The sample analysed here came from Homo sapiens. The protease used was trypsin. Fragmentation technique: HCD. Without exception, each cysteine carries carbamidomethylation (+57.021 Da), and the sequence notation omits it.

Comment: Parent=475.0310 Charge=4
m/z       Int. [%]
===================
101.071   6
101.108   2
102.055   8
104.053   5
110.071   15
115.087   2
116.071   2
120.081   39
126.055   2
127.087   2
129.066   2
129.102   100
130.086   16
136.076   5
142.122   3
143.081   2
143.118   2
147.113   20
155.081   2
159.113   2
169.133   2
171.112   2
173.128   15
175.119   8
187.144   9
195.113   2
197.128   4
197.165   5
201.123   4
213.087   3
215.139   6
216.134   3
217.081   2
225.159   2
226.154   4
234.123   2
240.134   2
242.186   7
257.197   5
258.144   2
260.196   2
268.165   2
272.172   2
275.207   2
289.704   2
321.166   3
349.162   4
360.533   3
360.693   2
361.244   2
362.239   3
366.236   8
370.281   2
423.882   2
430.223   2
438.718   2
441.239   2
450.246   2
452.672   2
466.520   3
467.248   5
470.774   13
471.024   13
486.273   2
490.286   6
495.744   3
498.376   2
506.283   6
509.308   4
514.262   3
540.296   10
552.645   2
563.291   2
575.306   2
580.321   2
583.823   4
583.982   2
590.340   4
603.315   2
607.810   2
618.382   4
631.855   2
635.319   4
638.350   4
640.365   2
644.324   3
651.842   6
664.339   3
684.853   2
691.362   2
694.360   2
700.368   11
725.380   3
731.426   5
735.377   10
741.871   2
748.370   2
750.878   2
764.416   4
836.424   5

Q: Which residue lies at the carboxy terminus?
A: K, lysine.

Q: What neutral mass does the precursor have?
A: Using (m/z − 1.00728) × 4, the mass is 1896.095 Da.

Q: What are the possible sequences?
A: KLKKPPTDEELKETIK
Certainty: almost certain, 99%

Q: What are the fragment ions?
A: 101.108 [a1] | 102.055 [immonium E] | 129.102 [y1-18] | 130.086 [y1-17] | 147.113 [y1] | 225.159 [b2-17] | 242.186 [b2] | 260.196 [y2] | 289.704 [b5-17(2+)] | 361.244 [y3] | 366.236 [y6(2+)] | 370.281 [b3] | 467.248 [y12(3+)] | 470.774 [precursor-17(4+)] | 471.024 [precursor-17(4+) 13C] | 486.273 [y8-18(2+)] | 490.286 [y4] | 498.376 [b4] | 552.645 [y14(3+)] | 575.306 [b10-17(2+)] | 583.823 [b10(2+)] | 590.340 [y15(3+)] | 603.315 [y10(2+)] | 618.382 [y5] | 631.855 [b11-17(2+)] | 640.365 [b11(2+)] | 651.842 [y11(2+)] | 691.362 [y12-18(2+)] | 700.368 [y12(2+)] | 764.416 [y13(2+)]

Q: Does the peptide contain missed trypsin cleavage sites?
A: 3 left uncut: after K1, K3 and K12.

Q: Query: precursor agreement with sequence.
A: Computed m/z 475.0306, giving +0.9 ppm error.

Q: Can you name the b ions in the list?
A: b2, b3, b4, b10 and b11.

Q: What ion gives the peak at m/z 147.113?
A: For m/z 147.113, the assignment is y1: the last residue (K), charge 1+.